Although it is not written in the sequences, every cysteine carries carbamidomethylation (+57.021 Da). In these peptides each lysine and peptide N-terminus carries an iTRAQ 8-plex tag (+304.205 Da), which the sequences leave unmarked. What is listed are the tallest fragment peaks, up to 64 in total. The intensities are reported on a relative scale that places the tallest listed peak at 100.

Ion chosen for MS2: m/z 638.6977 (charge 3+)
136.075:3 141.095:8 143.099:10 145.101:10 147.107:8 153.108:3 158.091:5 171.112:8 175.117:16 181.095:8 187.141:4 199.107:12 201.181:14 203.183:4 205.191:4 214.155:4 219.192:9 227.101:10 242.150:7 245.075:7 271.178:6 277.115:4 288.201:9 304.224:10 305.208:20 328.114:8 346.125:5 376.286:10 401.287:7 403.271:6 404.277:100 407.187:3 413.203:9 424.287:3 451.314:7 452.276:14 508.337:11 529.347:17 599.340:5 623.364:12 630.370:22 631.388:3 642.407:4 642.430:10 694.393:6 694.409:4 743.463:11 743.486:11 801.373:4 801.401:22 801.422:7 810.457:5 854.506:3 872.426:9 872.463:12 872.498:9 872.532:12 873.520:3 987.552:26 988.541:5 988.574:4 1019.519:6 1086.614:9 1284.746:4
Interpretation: VPEPTVDETIQILR (0.99)
Mods: only the fixed ones
Calculated monoisotopic mass: 1913.0776 Da
Precursor mass error: -3.3 ppm
Backbone bonds with an ion: 11 of 13
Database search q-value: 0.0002
Precursor neutral mass: 1913.071 Da
Residues whose order the peaks leave open: P2-E3, P4-T5
Marked peaks: 175.117 is y1, 288.201 is y2, 401.287 is y3, 529.347 is y4, 642.430 is y5, 743.486 is y6, 872.532 is y7, 987.552 is y8, 1086.614 is y9, 404.277 is b1, 630.370 is b3, 158.091 is y1-NH3, 271.178 is y2-NH3, 854.506 is y7-H2O, 810.457 is b5-H2O, 376.286 is a1, 171.112 is int(PT-CO), 181.095 is int(PT-H2O), 199.107 is int(PT), 214.155 is int(IQ-CO), 227.101 is int(PE), 242.150 is int(IQ), 245.075 is int(DE), 328.114 is int(DET-H2O), 346.125 is int(DET), 413.203 is int(PTVD)

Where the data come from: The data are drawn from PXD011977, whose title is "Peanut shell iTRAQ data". Biological source: Arachis hypogaea. Sample conditions: run type: fraction series; material: shell; extract: high-pH reversed-phase peptide fraction; itraq channels: mixed treatment conditions. Proteins were digested with trypsin. Instrument = TripleTOF 5600.